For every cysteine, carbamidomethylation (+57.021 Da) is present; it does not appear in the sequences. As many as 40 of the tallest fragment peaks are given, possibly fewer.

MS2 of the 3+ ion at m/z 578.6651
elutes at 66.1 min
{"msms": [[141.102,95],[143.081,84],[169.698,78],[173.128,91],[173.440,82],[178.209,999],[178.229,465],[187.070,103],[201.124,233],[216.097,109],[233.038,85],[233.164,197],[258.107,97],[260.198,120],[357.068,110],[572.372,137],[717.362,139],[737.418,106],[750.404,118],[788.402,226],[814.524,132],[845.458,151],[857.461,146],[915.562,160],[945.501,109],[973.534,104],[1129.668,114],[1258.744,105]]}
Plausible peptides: {"IFSQETLTK[+114.0429]AQILK": "90%"}
Mods: a diglycine remnant of ubiquitin on K9; Calculated monoisotopic mass: 1732.9723 Da; Precursor error: +0.7 ppm; Matched intensity: 20%; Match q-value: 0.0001; Protein's organism: Homo sapiens; Residues the ladder does not order: I1-F2, S3-Q4, E5-L7, A10-I12, L13-K14
Matched peaks: a2 at 233.164; y2 at 260.198; y5 at 572.372; y12 2+ at 737.418; y6 at 814.524; y7 at 915.562; y10 at 1258.744

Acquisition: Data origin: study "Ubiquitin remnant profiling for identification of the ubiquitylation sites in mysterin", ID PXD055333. The sample was taken from Homo sapiens. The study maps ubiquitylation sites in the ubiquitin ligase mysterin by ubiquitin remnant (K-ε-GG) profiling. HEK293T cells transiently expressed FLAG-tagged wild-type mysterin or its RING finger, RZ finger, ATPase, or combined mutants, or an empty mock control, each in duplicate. Sample details: strain: HEK293T; material: cells; genotype: mysterin RING finger and RZ finger mutant (H4014N/H4509A) overexpression; extract: K-ε-GG ubiquitin remnant peptide enrichment. Digestion was done with trypsin. Spectra were acquired by HCD fragmentation; the instrument was Orbitrap Fusion Lumos.